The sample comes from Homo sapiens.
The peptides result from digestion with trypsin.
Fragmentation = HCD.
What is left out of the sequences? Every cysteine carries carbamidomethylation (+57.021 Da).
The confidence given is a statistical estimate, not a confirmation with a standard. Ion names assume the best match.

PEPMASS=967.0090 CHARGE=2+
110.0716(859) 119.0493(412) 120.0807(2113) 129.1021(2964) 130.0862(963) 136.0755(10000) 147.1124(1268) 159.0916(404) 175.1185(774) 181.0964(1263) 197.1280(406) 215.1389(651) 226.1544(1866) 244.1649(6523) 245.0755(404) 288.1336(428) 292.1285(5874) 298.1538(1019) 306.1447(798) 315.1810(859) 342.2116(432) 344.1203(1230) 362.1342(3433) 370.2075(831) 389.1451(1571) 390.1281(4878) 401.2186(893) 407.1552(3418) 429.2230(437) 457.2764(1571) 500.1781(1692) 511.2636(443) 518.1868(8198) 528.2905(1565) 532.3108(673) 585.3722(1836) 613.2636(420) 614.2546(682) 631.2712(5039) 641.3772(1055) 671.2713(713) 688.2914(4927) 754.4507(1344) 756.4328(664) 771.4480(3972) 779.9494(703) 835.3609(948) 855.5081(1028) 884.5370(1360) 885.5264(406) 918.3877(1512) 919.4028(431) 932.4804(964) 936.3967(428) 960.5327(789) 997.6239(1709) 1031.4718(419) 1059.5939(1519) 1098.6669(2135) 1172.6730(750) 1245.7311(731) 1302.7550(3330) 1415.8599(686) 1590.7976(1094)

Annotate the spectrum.
- 147.1124: y1
- 244.1649: y2
- 457.2764: y4
- 585.3722: y5
- 771.4480: y6
- 884.5370: y7
- 997.6239: y8
- 1098.6669: y9
- 1245.7311: y10
- 1302.7550: y11
- 390.1281: b3
- 518.1868: b4
- 631.2712: b5
- 688.2914: b6
- 835.3609: b7
- 936.3967: b8
- 1590.7976: b13
- 129.1021: y1-H2O
- 130.0862: y1-NH3
- 226.1544: y2-H2O
- 500.1781: b4-H2O
- 613.2636: b5-H2O
- 671.2713: b6-NH3
- 918.3877: b8-H2O
- 1031.4718: b9-H2O
- 362.1342: a3
- 197.1280: int(VP)
- 215.1389: int(TL)
- 288.1336: int(GFT-H2O)
- 292.1285: int(YQ)
- 306.1447: int(GFT)
- 315.1810: int(WK)
- 342.2116: int(KNV)
- 407.1552: int(DYQ)
- 429.2230: int(WKN)
- 528.2905: int(WKNV)
- 120.0807: imm F
- 136.0755: imm Y
- 159.0916: imm W

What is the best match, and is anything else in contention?
[Gln->pyro-Glu]-QDYQLGFTLIWKNVPK - 0.99

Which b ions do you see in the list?
b3, b4, b5, b6, b7, b8 and b13.